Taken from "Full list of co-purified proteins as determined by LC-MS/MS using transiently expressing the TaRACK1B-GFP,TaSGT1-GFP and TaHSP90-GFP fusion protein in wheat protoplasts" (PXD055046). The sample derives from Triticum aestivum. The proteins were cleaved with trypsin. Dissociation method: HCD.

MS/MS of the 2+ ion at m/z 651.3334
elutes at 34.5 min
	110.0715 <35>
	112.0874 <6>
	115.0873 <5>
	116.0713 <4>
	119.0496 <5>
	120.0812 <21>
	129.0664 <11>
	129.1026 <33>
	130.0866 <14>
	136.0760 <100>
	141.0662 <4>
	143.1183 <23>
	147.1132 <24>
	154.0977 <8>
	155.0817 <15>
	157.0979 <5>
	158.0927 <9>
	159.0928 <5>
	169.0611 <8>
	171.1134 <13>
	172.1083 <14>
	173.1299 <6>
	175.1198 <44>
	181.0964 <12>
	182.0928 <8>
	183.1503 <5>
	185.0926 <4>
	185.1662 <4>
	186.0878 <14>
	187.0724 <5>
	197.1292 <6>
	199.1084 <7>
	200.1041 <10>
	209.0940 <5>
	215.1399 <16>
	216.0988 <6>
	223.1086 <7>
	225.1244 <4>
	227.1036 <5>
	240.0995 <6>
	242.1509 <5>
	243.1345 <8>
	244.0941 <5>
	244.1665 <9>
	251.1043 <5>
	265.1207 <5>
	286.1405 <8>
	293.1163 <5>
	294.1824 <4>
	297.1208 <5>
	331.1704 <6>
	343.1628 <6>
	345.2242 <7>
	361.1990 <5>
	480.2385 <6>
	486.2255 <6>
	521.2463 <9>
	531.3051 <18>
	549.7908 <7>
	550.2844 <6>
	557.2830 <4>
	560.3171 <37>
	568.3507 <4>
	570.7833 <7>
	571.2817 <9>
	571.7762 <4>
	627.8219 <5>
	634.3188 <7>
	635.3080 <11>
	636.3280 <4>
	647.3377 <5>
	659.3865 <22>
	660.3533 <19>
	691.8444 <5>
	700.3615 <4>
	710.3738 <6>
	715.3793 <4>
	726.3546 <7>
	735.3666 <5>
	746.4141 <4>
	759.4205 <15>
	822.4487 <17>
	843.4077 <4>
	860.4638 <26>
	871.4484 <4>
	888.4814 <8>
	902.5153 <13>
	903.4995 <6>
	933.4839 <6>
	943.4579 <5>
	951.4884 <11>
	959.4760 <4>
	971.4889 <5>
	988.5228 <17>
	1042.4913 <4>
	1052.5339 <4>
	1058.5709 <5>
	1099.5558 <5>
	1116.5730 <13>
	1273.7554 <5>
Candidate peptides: {"GQQQTVEGLWR": "high, 99%"}
Modified residues: none; Molecular formula: C56H88N18O18; Theoretical neutral mass: 1300.6524 Da; Intensity explained: 23%; Backbone bonds with an ion: 8 of 10; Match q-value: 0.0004; Observed mass: 1300.652 Da; Residues the ladder does not order: G1-Q2, G8-L9
Marked peaks:
* 175.12 = y1
* 361.20 = y2
* 531.31 = y4
* 660.35 = y5
* 759.42 = y6
* 860.46 = y7
* 988.52 = y8
* 1116.57 = y9
* 186.09 = b2
* 971.49 = y8-NH3
* 1099.56 = y9-NH3
* 549.79 = y9-H2O++
* 550.28 = y9-NH3++
* 169.06 = b2-NH3
* 297.12 = b3-NH3
* 158.09 = a2
* 286.14 = int VEG
* 112.09 = imm(R-NH3)
* 159.09 = imm(W)